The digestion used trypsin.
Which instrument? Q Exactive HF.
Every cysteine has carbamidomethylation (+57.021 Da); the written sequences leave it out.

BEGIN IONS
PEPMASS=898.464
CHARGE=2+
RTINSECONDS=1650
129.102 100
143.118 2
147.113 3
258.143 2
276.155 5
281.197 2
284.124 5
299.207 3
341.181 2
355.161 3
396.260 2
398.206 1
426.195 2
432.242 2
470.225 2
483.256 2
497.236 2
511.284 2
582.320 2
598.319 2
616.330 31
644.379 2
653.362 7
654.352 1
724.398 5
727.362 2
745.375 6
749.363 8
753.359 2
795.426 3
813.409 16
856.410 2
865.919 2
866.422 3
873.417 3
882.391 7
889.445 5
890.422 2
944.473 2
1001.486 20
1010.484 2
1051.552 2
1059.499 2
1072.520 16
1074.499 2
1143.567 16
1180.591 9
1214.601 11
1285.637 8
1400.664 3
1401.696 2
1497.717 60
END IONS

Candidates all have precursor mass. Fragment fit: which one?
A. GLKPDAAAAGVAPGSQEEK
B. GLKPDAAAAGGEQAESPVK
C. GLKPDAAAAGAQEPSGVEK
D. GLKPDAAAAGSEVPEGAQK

(C)

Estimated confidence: 99%
Peak identities:
mz,ion
129.102,y1-H2O
143.118,a2
147.113,y1
258.143,y2-H2O
276.155,y2
281.197,b3-H2O
284.124,internal-PDA
299.207,b3
341.181,internal-KPD
355.161,internal-QEP
396.260,b4
426.195,internal-AQEP
432.242,y4
470.225,internal-PSGVE
497.236,internal-PDAAAA
511.284,b5
582.320,b6
598.319,y6-H2O
616.330,y6
653.362,b7
724.398,b8
727.362,y7-H2O
745.375,y7
749.363,y16++
813.409,y17++
856.410,y8-NH3
944.473,y9
1001.486,y10
1051.552,b12
1072.520,y11
1143.567,y12
1180.591,b13
1214.601,y13
1285.637,y14
1400.664,y15
1497.717,y16